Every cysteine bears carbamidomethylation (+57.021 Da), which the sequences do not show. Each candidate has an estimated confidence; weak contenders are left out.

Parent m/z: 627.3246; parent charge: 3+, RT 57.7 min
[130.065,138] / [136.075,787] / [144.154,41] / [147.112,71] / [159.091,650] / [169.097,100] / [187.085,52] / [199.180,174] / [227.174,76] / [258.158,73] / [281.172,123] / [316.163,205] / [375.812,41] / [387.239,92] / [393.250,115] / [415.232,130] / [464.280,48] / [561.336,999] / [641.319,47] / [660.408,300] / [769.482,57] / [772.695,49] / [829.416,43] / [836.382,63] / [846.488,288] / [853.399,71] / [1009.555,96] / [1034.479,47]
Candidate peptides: {"LLANNDETYWVPAFVK": "99%"}
Modifications: none
Elemental formula: C89H130N20O25
Share of listed intensity explained: 87%
From protein: Isoleucine--tRNA ligase, cytoplasmic (iars-1, Q21926)
Protein's organism: Caenorhabditis elegans
Measured neutral mass: 1878.952 Da
Order not shown by the fragments: A3-D6, E7-T8, F14-V15
Peak identities:
  136.08 Y immonium
  147.11 y1
  159.09 W immonium
  169.10 int(PA)
  199.18 a2
  227.17 b2
  281.17 y5(2+)
  316.16 int(PAF)
  393.25 y3
  415.23 y7-17(2+)
  464.28 y4
  561.34 y5
  641.32 b6
  660.41 y6
  846.49 y7
  853.40 b8-18
  1009.56 y8
  1034.48 b9

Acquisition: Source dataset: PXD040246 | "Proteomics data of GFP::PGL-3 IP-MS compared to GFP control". The material is from Caenorhabditis elegans. The sample: material: embryos; treatment: heat stress (26 °C); extract: GFP-Trap immunoprecipitation. Cleaved with trypsin. For these measurements the instrument was Orbitrap Exploris 480 and fragmentation was done by HCD.